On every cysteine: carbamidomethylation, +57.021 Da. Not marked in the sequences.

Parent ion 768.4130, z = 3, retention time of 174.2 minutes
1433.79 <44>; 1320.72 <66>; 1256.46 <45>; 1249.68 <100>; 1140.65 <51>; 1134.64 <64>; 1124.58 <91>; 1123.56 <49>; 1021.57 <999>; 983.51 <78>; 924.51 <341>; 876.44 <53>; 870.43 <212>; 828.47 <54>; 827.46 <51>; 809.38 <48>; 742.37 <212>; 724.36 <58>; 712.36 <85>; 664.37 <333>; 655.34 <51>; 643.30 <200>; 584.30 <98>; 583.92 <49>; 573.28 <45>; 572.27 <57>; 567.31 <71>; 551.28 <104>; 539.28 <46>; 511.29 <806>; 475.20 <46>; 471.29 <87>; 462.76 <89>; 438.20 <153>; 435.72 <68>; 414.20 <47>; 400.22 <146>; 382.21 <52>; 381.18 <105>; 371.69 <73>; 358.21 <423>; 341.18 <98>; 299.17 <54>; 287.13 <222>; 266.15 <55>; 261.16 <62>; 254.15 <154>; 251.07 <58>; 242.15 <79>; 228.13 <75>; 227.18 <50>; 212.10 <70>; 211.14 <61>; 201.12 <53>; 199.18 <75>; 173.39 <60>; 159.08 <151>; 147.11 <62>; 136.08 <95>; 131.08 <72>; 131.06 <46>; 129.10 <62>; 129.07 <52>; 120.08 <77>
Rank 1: SAQLGDAVQLAS[Formyl]LPPAGDILPNK
Estimated confidence: 85%
Mods: formylation on S12
Molecular formula: C101H167N27O34
Calculated mass: 2302.2169 Da
Mass error: +0.1 ppm
Bonds covered: 16 of 22
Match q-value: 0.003
Observed mass: 2302.217 Da
Ion assignments: y(10) 1021.57, y(10)++ 511.29, y(3) 358.21, y(9) 924.51, b(3) 287.13, b(9) 870.43, b(8) 742.37, b(7) 643.30, internal PPAGD 438.20, b(2) 159.08, b(4) 400.22, internal PPAGDI 551.28, y(12) 1249.68, y(3)-NH3 341.18, y(9)++ 462.76, y(4) 471.29, internal QL 242.15, b(10) 983.51, internal IL-CO 199.18, internal VQ 228.13, y(2)++ 131.08, internal PAGDIL 567.31, internal PN 212.10, y(13) 1320.72, y(1)-H2O 129.10, y(2) 261.16, y(1) 147.11, internal LP 211.14, b(8)-H2O 724.36, b(6) 572.27, internal PPA 266.15, y(8) M+1 828.47, internal QLG 299.17, internal AG 129.07, b(4)-H2O 382.21, y(8) 827.46, internal IL 227.18, internal QLGD 414.20, y(14) 1433.79

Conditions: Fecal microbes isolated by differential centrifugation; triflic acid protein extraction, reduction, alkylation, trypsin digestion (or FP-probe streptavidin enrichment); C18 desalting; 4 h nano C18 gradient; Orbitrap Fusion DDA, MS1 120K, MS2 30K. Experimental condition: organism: human gut microbiota; material: fecal microbes (stool). Proteins were digested with trypsin. The spectra come from Orbitrap Fusion, and fragmentation was by HCD.